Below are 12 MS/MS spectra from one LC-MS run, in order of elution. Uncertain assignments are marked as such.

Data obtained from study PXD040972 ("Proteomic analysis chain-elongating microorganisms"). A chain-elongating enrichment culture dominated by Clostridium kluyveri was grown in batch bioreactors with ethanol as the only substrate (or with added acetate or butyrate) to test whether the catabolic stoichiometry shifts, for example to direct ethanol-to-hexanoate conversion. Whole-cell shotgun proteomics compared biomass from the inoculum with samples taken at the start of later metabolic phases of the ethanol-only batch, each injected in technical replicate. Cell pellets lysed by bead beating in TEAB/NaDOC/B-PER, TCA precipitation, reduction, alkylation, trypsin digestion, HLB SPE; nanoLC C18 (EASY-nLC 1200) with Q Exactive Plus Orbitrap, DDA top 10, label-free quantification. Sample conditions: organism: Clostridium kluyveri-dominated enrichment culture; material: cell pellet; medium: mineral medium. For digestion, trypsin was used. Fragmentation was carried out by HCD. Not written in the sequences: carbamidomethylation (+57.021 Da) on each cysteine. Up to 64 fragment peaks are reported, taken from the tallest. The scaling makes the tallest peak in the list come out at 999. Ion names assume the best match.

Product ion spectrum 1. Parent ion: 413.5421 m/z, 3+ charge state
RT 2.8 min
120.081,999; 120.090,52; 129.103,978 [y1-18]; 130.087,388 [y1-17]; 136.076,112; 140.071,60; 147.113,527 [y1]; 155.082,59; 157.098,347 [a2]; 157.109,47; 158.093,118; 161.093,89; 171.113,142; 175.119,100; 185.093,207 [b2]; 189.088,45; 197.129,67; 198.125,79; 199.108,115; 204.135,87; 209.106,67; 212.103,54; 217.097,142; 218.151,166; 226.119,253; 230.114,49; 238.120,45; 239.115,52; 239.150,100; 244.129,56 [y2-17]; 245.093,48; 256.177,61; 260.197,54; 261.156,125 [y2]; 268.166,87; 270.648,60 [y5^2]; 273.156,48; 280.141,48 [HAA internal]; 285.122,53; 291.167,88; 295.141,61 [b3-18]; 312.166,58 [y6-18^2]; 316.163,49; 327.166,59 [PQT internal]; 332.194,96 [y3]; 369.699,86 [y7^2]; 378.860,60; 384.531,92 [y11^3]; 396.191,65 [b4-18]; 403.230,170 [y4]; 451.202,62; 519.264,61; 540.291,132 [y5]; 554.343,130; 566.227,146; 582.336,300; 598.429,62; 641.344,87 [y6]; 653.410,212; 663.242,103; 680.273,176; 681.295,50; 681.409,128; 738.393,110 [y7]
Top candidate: SPQTSPTHAANK (prob. 0.99)

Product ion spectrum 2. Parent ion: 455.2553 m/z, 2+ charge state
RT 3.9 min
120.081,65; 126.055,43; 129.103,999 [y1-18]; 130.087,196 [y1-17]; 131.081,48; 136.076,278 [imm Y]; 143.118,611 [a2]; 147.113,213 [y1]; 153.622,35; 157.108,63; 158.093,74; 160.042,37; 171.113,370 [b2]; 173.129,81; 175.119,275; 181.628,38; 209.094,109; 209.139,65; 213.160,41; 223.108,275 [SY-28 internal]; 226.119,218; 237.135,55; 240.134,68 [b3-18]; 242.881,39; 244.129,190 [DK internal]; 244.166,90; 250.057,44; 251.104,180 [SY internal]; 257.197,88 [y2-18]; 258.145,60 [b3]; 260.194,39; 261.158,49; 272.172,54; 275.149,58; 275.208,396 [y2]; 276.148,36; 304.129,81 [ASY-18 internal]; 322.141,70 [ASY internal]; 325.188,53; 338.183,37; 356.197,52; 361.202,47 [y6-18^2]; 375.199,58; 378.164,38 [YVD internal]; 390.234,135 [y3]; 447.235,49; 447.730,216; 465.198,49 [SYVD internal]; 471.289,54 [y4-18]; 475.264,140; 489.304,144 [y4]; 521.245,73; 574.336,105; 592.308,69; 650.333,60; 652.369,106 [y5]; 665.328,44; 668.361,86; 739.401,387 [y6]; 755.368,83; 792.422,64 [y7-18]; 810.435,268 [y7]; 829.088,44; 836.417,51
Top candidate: VASYVDKK (prob. 0.99)

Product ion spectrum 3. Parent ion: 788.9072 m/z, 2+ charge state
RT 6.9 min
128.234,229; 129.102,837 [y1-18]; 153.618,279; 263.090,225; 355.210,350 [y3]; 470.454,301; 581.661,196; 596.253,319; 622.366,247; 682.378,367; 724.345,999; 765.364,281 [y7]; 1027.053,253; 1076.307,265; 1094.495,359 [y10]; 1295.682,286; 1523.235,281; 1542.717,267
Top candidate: KILQAEEGDTHHAK (prob. 0.60)

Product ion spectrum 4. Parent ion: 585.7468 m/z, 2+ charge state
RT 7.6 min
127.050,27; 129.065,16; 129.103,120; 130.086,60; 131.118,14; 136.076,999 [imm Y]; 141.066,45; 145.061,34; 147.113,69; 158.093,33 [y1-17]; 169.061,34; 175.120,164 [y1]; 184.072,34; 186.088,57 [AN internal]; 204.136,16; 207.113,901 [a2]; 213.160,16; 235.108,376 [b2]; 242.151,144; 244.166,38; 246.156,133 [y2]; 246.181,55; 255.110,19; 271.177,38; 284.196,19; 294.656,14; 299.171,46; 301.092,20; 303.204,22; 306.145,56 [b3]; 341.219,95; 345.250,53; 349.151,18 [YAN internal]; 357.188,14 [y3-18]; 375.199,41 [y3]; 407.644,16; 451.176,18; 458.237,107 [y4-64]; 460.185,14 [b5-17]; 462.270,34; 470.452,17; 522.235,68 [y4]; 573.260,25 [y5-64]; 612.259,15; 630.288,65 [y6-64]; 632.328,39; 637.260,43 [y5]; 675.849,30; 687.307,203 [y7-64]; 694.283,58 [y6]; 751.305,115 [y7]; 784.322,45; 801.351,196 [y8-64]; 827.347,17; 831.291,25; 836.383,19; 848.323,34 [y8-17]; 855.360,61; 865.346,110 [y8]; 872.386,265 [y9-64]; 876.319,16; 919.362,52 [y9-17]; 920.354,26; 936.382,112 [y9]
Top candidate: AYANGGDM[+15.9949]EAR (prob. 0.99)

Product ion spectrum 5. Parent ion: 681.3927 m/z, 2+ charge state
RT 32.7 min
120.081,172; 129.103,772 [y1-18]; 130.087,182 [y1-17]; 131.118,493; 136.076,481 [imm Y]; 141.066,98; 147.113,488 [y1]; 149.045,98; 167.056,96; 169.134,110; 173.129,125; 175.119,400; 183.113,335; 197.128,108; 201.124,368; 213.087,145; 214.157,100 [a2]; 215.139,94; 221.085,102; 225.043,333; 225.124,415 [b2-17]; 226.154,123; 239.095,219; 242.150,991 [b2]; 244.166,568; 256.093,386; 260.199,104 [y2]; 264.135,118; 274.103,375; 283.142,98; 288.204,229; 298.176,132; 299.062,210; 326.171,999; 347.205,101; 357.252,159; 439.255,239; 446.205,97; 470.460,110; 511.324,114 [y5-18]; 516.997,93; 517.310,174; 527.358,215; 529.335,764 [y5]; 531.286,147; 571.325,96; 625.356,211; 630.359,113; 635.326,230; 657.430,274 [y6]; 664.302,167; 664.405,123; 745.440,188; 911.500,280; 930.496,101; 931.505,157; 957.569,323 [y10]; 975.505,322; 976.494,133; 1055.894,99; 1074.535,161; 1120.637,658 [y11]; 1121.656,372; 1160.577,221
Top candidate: IQYGGSVKPATIK (prob. 0.99)

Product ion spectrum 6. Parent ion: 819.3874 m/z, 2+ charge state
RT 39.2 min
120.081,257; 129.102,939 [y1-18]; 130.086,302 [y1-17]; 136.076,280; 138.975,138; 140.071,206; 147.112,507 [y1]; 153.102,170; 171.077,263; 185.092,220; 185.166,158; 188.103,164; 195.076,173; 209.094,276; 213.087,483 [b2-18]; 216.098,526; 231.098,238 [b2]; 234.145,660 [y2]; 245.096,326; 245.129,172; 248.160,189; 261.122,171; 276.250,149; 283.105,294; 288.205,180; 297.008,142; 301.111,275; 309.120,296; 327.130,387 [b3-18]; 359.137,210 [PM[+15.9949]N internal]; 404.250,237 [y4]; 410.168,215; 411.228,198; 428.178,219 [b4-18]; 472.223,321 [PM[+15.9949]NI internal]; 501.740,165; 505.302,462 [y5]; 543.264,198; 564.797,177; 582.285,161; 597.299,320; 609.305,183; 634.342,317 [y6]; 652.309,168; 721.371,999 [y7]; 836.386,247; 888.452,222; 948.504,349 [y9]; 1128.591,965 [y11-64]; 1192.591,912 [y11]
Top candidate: ETNTPM[+15.9949]NISETGISK (prob. 0.99)

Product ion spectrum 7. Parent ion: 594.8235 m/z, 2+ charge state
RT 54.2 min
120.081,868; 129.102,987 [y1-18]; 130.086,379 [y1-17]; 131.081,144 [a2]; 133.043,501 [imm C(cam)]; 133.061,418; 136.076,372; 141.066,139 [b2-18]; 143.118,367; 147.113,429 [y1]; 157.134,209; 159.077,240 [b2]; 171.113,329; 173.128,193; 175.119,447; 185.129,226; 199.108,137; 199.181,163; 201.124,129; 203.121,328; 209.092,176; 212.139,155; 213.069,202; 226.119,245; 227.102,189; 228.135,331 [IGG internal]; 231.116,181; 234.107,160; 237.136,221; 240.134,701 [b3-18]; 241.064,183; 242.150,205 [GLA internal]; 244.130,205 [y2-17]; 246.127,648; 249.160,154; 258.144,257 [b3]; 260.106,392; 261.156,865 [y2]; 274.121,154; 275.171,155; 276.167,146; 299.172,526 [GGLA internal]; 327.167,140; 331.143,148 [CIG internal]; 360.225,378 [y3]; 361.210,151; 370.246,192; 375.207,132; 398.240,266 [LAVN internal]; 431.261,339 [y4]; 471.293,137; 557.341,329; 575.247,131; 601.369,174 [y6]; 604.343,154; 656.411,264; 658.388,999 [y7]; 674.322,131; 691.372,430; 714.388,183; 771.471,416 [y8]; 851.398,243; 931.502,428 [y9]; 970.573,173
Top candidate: GTVCIGGLAVNK (prob. 0.99)

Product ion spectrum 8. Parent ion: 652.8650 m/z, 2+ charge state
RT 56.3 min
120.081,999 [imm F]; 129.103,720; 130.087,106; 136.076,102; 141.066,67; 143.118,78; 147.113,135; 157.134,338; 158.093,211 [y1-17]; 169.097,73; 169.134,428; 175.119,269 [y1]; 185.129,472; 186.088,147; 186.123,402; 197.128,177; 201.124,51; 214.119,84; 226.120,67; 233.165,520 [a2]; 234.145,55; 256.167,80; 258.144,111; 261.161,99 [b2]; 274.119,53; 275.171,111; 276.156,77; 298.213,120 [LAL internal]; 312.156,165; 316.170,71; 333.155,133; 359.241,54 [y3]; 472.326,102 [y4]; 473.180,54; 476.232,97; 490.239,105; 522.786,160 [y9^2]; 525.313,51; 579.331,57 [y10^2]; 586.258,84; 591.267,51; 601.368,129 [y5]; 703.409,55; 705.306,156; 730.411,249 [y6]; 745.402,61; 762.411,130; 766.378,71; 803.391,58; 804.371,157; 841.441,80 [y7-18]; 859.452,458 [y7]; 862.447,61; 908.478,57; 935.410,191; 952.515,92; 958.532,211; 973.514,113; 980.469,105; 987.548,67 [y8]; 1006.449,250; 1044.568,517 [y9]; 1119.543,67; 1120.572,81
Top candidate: FLGKEEELALR (prob. 0.99)

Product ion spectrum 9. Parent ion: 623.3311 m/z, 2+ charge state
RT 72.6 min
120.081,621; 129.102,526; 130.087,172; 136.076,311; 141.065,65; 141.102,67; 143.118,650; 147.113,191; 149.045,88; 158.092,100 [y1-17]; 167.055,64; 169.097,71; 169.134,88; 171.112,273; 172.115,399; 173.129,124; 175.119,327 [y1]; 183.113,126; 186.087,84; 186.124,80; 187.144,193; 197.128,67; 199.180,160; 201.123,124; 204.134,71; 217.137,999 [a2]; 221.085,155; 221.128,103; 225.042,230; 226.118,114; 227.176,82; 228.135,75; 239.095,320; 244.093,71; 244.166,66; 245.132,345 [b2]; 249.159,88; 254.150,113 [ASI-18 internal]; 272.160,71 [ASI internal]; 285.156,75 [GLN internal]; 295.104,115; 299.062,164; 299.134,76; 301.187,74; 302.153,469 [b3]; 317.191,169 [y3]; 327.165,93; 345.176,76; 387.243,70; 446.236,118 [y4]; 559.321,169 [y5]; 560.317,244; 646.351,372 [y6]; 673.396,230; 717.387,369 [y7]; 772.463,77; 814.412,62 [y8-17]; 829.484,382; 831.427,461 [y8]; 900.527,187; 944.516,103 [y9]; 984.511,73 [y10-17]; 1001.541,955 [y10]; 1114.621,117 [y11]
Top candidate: MLGLNASIEAAR (prob. 0.90)

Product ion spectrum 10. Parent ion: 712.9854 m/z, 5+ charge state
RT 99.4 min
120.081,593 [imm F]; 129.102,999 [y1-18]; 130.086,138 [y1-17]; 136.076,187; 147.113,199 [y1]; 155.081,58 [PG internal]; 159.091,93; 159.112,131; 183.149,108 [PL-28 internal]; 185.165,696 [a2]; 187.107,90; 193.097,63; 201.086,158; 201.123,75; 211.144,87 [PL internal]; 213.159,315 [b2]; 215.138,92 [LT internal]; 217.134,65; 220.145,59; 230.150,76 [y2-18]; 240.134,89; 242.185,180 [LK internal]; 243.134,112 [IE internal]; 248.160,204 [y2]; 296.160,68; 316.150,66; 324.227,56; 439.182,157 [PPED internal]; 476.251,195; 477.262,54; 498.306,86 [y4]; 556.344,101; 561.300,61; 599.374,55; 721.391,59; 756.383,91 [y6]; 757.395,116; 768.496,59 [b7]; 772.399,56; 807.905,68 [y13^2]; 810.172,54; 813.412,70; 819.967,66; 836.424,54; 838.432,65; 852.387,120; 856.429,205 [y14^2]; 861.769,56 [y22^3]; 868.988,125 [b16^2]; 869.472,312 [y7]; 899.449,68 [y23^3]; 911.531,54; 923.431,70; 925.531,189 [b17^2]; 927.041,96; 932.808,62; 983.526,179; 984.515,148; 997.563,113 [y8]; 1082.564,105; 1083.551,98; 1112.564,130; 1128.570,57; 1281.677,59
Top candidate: LVLKGEKPLDGRPGEFLPPEDFEKIEEHLTK (prob. 0.90)

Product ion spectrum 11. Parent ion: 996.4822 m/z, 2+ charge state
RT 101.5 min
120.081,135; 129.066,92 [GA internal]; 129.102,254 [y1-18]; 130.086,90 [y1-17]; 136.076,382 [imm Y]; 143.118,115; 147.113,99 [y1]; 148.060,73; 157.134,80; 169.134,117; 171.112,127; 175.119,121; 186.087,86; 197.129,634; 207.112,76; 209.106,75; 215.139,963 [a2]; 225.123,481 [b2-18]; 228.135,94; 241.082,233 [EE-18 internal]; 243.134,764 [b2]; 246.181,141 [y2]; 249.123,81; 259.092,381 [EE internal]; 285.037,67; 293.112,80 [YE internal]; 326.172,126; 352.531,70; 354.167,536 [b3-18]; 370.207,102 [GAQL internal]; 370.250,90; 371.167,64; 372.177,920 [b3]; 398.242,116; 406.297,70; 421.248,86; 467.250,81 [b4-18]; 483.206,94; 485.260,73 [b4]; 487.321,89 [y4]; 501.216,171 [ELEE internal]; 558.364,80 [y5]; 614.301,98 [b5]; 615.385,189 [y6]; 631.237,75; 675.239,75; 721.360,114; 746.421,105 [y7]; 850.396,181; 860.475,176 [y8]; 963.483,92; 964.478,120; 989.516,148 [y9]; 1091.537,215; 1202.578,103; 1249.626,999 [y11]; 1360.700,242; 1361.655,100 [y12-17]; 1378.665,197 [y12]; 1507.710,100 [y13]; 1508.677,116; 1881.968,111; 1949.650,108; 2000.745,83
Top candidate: EIELEEPYENMGAQLVK (prob. 0.99)

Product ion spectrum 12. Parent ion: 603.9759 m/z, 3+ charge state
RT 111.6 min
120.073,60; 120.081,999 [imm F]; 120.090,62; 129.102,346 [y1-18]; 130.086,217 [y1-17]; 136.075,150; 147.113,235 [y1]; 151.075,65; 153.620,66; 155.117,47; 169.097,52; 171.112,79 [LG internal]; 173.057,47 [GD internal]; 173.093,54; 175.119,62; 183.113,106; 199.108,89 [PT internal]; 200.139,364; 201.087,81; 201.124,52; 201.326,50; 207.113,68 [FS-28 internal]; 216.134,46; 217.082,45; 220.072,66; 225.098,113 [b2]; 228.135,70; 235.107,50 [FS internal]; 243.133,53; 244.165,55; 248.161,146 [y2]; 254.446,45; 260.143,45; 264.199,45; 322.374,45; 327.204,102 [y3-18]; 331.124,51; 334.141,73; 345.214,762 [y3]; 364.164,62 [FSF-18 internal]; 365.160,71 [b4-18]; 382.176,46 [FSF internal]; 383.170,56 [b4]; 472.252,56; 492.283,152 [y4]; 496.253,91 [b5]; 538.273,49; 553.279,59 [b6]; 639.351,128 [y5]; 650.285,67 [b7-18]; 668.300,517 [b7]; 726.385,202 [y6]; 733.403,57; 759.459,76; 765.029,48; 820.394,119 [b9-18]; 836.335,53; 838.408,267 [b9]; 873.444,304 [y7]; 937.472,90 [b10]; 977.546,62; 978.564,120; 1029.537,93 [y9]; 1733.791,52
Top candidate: HSGTLGDLGVFSFFPTK (prob. 0.99)